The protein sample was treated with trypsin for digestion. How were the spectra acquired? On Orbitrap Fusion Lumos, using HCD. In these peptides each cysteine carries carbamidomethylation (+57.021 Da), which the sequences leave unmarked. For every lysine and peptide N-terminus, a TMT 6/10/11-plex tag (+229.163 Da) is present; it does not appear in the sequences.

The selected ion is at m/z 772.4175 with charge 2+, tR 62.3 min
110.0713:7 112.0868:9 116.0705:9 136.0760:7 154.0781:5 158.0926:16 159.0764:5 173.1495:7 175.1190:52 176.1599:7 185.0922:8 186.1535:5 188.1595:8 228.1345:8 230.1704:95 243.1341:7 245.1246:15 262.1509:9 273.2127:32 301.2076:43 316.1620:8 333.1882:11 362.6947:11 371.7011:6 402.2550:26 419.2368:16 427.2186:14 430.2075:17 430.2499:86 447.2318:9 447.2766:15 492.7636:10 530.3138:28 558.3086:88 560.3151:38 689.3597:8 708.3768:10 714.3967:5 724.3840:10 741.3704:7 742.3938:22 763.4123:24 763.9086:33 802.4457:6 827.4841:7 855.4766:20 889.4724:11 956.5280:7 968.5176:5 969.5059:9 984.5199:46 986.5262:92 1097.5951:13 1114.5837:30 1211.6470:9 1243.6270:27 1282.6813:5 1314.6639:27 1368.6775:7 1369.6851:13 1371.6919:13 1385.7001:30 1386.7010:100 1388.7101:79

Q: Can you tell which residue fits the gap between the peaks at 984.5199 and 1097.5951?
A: The step is 113.0752; leucine or isoleucine (L/I) has residue mass 113.0841 and matches it.

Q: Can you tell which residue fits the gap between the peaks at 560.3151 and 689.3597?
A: Observed difference: 129.0446. Matching residue: glutamate (E). Residue mass: 129.0426.

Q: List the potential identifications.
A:
1) AEQPSLELNASR: 0.99

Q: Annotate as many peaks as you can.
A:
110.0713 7 ?
112.0868 9 imm. R-NH3
116.0705 9 ?
136.0760 7 ?
154.0781 5 ?
158.0926 16 y1-NH3
159.0764 5 internal AS
173.1495 7 ?
175.1190 52 y1
176.1599 7 ?
185.0922 8 internal PS
186.1535 5 ?
188.1595 8 ?
228.1345 8 internal LN
230.1704 95 tag ion
243.1341 7 internal LE
245.1246 15 y2-NH3
262.1509 9 y2
273.2127 32 a1
301.2076 43 b1
316.1620 8 y3-NH3
333.1882 11 y3
362.6947 11 ?
371.7011 6 ?
402.2550 26 a2
419.2368 16 ?
427.2186 14 internal PSLE
430.2075 17 y4-NH3
430.2499 86 b2
447.2318 9 y4
447.2766 15 ?
492.7636 10 ?
530.3138 28 a3
558.3086 88 b3
560.3151 38 y5
689.3597 8 y6
708.3768 10 ?
714.3967 5 a5
724.3840 10 b5-H2O
741.3704 7 ?
742.3938 22 b5
763.4123 24 p-H2O++
763.9086 33 p-NH3++
802.4457 6 y7
827.4841 7 a6
855.4766 20 b6
889.4724 11 y8
956.5280 7 a7
968.5176 5 y9-H2O
969.5059 9 y9-NH3
984.5199 46 b7
986.5262 92 y9
1097.5951 13 b8
1114.5837 30 y10
1211.6470 9 b9
1243.6270 27 y11
1282.6813 5 b10
1314.6639 27 ?
1368.6775 7 ?
1369.6851 13 ?
1371.6919 13 ?
1385.7001 30 ?
1386.7010 100 ?
1388.7101 79 ?

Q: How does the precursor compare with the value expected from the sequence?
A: The m/z calculates to 772.4175, so the error is 0.0 ppm.

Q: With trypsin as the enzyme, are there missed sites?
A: No, none.

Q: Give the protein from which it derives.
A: Conserved hypothetical protein CHP03032 domain-containing protein (Synpcc7942_1336, Q31NK3), residues 9 to 20 (other genes whose proteins hold it: 1).